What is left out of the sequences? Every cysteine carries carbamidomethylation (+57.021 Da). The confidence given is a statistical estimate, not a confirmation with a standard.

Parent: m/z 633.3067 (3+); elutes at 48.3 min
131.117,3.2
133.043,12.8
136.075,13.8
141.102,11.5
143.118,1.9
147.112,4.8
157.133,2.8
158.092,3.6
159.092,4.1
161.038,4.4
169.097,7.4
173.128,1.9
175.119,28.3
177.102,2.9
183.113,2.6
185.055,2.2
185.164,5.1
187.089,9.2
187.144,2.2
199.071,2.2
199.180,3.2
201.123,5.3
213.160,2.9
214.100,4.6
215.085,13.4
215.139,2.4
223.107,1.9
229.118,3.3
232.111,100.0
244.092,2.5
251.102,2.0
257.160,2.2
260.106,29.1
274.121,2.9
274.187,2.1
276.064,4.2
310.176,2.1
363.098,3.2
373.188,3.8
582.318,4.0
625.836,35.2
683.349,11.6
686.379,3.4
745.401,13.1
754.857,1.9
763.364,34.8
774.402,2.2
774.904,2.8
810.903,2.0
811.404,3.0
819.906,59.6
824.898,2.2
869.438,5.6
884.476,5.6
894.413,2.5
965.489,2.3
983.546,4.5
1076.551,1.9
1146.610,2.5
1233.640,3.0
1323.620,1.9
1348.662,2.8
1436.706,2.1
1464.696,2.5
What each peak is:
y1 +R: 175.119
y2 +V: 274.187
y6: 745.401
y9^2 +YVR: 582.318
y10^2 +S: 625.836
y11^2 +D: 683.349
y12^2 +C: 763.364
y13^2 +I: 819.906
y14^2 +V: 869.438
b2 +CV: 260.106
b3 +I: 373.188
y1-NH3: 158.092
y2-NH3: 257.160
y7-NH3: 884.476
y8-NH3: 983.546
y9-NH3: 1146.610
y10-NH3: 1233.640
y11-NH3: 1348.662
y12-NH3^2: 754.857
y13-H2O^2: 810.903
a1: 133.043
a2: 232.111
internal VI-CO: 185.164
internal TL-CO: 187.144
internal VI: 213.160
internal TL: 215.139
internal SY-CO: 223.107
internal SY: 251.102
internal IC: 274.121
internal CD: 276.064
internal CDS: 363.098
Imm-Y: 136.075
y13-H2O^2 iso1: 811.404
Proposed sequence: CVICDSYVRPCTLVR
Certainty: high, 99%
Elemental formula: C79H132N24O24S3; Calculated mass: 1896.9008 Da; Cleavages seen: 9 of 14; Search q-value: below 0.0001; Protein match: PHD finger-like domain-containing protein 5A (PHF5A, Q7RTV0); Position in protein: 30-44; Species: Homo sapiens; Order not fixed by the main ion series: Y7-R9, P10-L13

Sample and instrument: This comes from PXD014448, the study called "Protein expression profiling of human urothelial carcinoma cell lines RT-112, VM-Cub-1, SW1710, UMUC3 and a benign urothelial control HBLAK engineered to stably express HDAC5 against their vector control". The sample was taken from Homo sapiens. Experimental condition: strain: VM-CUB-1; material: cultured cells; genotype: empty vector control; health: urothelial carcinoma; medium: DMEM GlutaMAX with 10% fetal calf serum. Digestion protease: trypsin. Instrument = Q Exactive; fragmentation = HCD.